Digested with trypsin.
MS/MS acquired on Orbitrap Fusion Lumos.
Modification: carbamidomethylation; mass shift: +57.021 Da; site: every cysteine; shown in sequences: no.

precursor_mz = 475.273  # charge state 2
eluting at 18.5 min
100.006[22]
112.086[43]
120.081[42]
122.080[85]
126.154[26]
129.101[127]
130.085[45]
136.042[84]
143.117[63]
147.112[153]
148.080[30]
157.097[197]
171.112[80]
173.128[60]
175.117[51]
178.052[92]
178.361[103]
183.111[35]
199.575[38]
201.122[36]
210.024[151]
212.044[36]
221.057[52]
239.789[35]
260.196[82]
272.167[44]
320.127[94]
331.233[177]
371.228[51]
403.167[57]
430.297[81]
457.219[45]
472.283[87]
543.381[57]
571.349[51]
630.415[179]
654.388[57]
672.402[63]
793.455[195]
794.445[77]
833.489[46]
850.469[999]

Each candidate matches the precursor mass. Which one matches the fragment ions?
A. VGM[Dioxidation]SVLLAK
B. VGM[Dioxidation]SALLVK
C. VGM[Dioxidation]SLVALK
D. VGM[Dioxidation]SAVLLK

(C)
Matched b and y ions: 8 for A, 7 for B, 10 for C and 8 for D.

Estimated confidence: probable, 90%
Fragment matches:
  129.10 a2
  130.09 y1-NH3
  143.12 internal VA-CO
  147.11 y1
  157.10 b2
  171.11 internal VA
  173.13 internal SL-CO
  183.11 internal SL-H2O
  201.12 internal SL
  221.06 internal GM[Dioxidation]
  260.20 y2
  320.13 b3
  331.23 y3
  371.23 internal SLVA
  430.30 y4
  543.38 y5
  630.42 y6
  793.46 y7
  850.47 y8